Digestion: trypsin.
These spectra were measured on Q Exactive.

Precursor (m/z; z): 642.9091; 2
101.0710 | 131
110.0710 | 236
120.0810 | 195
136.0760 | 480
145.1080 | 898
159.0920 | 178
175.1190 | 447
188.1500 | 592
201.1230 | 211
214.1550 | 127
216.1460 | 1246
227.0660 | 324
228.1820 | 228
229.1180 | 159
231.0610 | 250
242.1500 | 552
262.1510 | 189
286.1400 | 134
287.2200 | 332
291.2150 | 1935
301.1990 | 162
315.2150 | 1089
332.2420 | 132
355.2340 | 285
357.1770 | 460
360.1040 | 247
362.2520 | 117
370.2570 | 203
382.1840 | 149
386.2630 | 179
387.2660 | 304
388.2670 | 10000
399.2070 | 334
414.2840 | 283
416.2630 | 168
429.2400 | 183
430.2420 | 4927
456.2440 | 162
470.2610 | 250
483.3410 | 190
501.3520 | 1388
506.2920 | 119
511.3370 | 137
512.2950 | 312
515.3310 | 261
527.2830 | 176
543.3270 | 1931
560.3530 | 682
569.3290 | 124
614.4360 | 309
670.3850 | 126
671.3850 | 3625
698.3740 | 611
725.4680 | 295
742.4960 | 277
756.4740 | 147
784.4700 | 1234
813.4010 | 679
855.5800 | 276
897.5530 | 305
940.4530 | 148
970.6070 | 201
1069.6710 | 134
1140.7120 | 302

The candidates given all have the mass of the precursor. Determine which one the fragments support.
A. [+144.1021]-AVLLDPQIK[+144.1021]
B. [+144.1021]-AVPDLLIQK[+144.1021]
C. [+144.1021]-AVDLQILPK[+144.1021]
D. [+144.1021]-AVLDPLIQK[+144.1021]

C. b and y ions matched to peaks: 5 for A, 5 for B, 15 for C and 7 for D.

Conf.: secure, 99%
Peak labels: 291.2150 -> y1, 388.2670 -> y2, 501.3520 -> y3, 614.4360 -> y4, 742.4960 -> y5, 855.5800 -> y6, 970.6070 -> y7, 1069.6710 -> y8, 216.1460 -> b1, 315.2150 -> b2, 430.2420 -> b3, 543.3270 -> b4, 671.3850 -> b5, 784.4700 -> b6, 897.5530 -> b7, 370.2570 -> y2-H2O, 483.3410 -> y3-H2O, 725.4680 -> y5-NH3, 188.1500 -> a1, 287.2200 -> a2, 515.3310 -> a4, 756.4740 -> a6, 201.1230 -> int(DL-CO), 214.1550 -> int(LQ-CO), 229.1180 -> int(DL), 242.1500 -> int(LQ), 355.2340 -> int(LQI), 357.1770 -> int(DLQ), 456.2440 -> int(VDLQ), 470.2610 -> int(DLQI), 101.0710 -> Imm-Q, 145.1080 -> cleaved tag